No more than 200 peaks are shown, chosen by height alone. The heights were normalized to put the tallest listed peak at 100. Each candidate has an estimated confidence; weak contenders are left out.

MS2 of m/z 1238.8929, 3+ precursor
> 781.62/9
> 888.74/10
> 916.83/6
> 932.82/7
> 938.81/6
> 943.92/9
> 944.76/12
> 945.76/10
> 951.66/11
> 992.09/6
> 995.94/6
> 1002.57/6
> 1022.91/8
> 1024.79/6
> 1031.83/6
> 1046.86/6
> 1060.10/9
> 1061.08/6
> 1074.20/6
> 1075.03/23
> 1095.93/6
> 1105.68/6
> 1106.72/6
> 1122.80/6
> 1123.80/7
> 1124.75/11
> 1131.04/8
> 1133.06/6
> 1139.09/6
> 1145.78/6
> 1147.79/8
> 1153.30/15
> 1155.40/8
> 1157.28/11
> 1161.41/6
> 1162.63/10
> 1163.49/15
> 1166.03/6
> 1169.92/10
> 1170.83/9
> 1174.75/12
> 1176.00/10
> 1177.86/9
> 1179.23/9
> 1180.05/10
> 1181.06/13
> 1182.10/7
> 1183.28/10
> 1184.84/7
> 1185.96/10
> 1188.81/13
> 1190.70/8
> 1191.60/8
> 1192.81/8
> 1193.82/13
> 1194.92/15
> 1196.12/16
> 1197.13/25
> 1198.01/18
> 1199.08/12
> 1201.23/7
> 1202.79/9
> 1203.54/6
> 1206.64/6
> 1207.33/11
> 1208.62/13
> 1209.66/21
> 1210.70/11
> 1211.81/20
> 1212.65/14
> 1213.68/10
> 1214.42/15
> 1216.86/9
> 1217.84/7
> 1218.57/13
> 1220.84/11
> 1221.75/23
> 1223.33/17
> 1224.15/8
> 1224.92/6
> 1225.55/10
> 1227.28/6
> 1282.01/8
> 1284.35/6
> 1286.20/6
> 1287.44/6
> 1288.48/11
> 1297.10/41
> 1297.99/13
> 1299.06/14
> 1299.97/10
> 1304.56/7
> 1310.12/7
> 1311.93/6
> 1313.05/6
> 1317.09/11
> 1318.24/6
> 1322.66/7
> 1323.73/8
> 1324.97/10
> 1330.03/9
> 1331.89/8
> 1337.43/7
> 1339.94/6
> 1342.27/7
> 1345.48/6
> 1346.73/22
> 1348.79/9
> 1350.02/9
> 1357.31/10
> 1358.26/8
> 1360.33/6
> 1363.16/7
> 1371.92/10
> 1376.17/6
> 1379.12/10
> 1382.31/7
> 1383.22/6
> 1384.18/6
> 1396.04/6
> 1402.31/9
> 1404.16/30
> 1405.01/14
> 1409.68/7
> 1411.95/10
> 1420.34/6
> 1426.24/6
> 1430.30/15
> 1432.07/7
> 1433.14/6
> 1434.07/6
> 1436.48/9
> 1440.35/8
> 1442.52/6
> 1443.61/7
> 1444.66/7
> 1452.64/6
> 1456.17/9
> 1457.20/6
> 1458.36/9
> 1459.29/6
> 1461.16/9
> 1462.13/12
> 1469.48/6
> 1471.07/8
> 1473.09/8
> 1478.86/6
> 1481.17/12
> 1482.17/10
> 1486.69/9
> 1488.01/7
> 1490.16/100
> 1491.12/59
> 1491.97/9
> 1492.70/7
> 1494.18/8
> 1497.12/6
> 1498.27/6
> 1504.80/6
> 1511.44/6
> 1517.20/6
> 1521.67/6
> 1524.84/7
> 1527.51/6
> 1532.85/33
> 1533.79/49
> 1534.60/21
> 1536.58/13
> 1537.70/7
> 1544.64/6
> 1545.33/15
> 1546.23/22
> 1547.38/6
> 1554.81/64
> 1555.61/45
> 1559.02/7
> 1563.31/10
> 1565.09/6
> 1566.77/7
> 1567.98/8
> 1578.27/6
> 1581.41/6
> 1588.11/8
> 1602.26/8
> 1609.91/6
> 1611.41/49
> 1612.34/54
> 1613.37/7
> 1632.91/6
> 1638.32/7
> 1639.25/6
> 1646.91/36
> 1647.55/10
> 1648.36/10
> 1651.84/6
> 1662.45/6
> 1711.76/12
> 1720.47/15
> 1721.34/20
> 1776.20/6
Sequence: M[Oxidation]EFALEGDDVISSWDEVNETFDSMGLHENLLR 0.90
Modifications: oxidation on M1 | Calculated monoisotopic mass: 3713.6502 Da | Precursor mass error: +1.8 ppm | Cleavages seen: 10 of 31
Ions assigned: 781.62 y6, 951.66 y8, 1532.85 y13, 1060.10 y18 2+, 1153.30 y19 2+, 1297.10 y22 2+, 1461.16 y25 2+, 1490.16 y26 2+, 1711.76 b15, 1317.09 b23 2+, 1218.57 b11-H2O

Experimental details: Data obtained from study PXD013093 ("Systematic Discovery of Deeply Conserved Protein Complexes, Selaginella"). Source species: Selaginella moellendorffii. Conditions of this sample: run type: fraction series; material: green tissue; extract: native protein extract, size exclusion chromatography; fraction: SEC fraction 23. The proteins were cleaved with trypsin. Spectrometer: Orbitrap Fusion Lumos. Fragment tolerance: 0.5 m/z.